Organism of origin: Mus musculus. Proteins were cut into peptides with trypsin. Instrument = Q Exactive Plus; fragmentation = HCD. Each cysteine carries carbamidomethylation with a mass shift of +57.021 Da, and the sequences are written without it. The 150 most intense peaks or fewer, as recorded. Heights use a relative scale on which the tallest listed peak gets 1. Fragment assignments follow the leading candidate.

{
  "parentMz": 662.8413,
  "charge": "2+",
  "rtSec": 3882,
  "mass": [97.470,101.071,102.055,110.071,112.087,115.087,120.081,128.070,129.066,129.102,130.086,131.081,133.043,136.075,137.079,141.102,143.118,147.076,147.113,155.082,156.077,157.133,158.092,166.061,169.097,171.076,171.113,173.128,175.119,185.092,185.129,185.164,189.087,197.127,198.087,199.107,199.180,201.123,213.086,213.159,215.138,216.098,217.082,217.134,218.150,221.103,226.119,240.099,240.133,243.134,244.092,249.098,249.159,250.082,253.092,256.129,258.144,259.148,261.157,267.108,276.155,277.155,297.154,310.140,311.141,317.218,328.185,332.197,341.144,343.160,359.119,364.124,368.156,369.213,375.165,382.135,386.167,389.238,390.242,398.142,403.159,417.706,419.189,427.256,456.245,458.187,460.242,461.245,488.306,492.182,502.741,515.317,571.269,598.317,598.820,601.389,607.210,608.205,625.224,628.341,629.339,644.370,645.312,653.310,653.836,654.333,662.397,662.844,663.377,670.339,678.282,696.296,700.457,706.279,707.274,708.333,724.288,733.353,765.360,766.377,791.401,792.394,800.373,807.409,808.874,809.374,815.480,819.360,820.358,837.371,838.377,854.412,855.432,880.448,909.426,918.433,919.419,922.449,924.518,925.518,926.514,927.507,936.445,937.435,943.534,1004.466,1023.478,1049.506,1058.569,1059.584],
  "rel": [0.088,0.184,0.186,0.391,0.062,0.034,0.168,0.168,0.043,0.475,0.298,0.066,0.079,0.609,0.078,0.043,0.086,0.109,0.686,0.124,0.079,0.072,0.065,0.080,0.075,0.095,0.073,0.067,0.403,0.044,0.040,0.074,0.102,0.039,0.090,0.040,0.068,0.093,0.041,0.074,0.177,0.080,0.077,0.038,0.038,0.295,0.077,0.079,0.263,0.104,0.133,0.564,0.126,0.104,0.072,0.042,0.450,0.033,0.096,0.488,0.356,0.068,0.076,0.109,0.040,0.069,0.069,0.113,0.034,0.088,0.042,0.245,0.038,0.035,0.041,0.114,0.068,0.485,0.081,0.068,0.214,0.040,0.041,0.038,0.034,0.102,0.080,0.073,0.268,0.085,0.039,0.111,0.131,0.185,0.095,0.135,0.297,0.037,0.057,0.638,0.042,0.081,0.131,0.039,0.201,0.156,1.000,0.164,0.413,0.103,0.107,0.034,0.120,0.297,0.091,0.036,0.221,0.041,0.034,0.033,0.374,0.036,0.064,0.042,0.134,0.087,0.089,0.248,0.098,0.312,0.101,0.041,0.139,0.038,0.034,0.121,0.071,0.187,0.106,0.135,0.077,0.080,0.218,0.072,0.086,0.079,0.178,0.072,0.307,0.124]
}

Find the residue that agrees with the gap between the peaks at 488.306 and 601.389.
Between the peaks lies a gap of 113.083, matching leucine or isoleucine (L/I), for which the residue mass is 113.084.

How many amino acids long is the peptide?
Residues: 11.

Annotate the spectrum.
101.07 = immonium Q; 102.06 = a1; 110.07 = immonium H; 129.10 = y1-H2O; 130.09 = y1-NH3; 147.11 = y1; 185.16 = internal VL-CO; 213.16 = internal VL; 215.14 = internal LE-CO; 216.10 = internal DQ-CO; 243.13 = internal LE; 244.09 = internal DQ; 249.10 = b2-H2O; 253.09 = internal HD; 258.14 = y2-H2O; 259.15 = y2-H2O isotope; 267.11 = b2; 276.16 = y2; 277.16 = y2 isotope; 328.19 = internal DVL; 343.16 = internal QDV; 359.12 = internal DQD; 364.12 = b3-H2O; 382.14 = b3; 389.24 = y3; 390.24 = y3 isotope; 419.19 = b7++; 427.26 = internal DVLV; 456.25 = internal QDVL; 458.19 = internal DQDV; 488.31 = y4; 492.18 = b4-H2O; 598.32 = y10++; 598.82 = y10++ isotope; 601.39 = y5; 607.21 = b5-H2O; 625.22 = b5; 653.84 = prec-H2O++; 654.33 = prec-H2O++ isotope; 696.30 = a6; 700.46 = y6; 706.28 = b6-H2O; 724.29 = b6; 809.37 = a7; 815.48 = y7; 819.36 = b7-H2O; 820.36 = b7-H2O isotope; 837.37 = b7; 838.38 = b7 isotope; 918.43 = b8-H2O; 919.42 = b8-NH3; 936.45 = b8; 943.53 = y8; 1058.57 = y9

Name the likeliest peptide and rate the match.
EHDQDVLVLEK
How sure: very strong, 99%